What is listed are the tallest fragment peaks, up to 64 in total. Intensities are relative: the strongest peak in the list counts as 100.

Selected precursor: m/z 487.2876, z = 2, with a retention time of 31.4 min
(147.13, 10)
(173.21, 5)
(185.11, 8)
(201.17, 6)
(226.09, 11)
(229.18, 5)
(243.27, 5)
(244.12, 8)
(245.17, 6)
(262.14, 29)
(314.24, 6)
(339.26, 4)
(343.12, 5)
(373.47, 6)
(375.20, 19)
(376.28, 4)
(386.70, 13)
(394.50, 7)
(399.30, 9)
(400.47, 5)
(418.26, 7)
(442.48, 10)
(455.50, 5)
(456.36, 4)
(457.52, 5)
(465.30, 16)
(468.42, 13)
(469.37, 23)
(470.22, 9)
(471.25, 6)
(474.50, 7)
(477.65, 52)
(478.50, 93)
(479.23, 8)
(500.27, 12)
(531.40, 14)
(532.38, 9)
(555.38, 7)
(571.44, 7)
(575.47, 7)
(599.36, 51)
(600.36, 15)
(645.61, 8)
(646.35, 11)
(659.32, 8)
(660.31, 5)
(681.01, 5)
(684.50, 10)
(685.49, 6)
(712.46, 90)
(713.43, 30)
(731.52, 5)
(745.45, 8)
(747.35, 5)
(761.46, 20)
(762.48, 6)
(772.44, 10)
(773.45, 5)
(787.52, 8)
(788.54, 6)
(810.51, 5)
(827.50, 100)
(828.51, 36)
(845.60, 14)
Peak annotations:
147.13	y(1)
262.14	y(2)
375.20	y(3)
575.47	y(5)
399.30	b(3)
500.27	b(4)
599.36	b(5)
712.46	b(6)
827.50	b(7)
244.12	y(2)-H2O
810.51	b(7)-NH3
478.50	precursor-H2O^2+
376.28	y(3) 13C
600.36	b(5) 13C
713.43	b(6) 13C
828.51	b(7) 13C
Top hit: RIETVLDK - high
Elemental formula: C42H76N12O14; Matched intensity: 54%; Backbone bonds with an ion: 5 of 7; Residues the ladder does not order: R1-E3

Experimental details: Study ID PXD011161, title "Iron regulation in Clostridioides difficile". Species of origin: Clostridioides difficile 050-P50-2011. The sample: material: cells (cytoplasmic proteome); genotype: wild type; treatment: high iron; dose: 15 µM iron; time: exponential growth phase; medium: Clostridium difficile minimal medium (CDMM). The proteins underwent trypsin digestion. Instrument: LTQ Orbitrap Elite; fragmentation: CID. Fragments were measured at unit resolution, so match them within 0.5 m/z.